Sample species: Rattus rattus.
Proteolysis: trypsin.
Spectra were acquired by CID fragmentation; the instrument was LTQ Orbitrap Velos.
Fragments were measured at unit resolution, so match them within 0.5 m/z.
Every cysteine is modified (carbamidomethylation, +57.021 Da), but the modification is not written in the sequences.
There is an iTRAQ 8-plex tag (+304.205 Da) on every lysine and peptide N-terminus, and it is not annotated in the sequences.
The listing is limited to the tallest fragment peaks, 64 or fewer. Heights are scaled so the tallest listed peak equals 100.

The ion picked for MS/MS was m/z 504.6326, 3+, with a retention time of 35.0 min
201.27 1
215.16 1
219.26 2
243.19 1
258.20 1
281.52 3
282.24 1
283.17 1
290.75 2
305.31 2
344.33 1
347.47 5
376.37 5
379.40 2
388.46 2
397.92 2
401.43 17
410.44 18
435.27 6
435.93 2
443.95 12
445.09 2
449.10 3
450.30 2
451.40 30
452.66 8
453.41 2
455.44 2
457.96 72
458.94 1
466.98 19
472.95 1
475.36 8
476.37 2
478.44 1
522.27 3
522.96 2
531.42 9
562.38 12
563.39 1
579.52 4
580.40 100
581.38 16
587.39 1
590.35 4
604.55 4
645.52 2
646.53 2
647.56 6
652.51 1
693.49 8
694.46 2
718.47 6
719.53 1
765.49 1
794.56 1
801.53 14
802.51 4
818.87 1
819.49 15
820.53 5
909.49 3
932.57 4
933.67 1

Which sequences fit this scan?
AVDQTIEK
Estimated confidence: high, 99%

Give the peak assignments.
y2 = 580.40 | b6-H2O++ = 457.96 | y1 = 451.40 | b6++ = 466.98 | b5++ = 410.44 | b5-H2O++ = 401.43 | y2 isotope = 581.38 | b5 = 819.49 | b5-H2O = 801.53 | a3 or y2-H2O = 562.38 | b7++ = 531.42 | y3 = 693.49 | b2 = 475.36 | b4 = 718.47 | y3++ = 347.47 | b1 = 376.37 | b5 isotope = 820.53 | b3 = 590.35 | b6 = 932.57 | y4++ = 397.92 | y3 isotope = 694.46 | b2 isotope = 476.37 | b6 isotope = 933.67 | b4 isotope = 719.53

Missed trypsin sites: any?
There are none.

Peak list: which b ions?
b1, b2, b3, b4, b5, b6 and b7.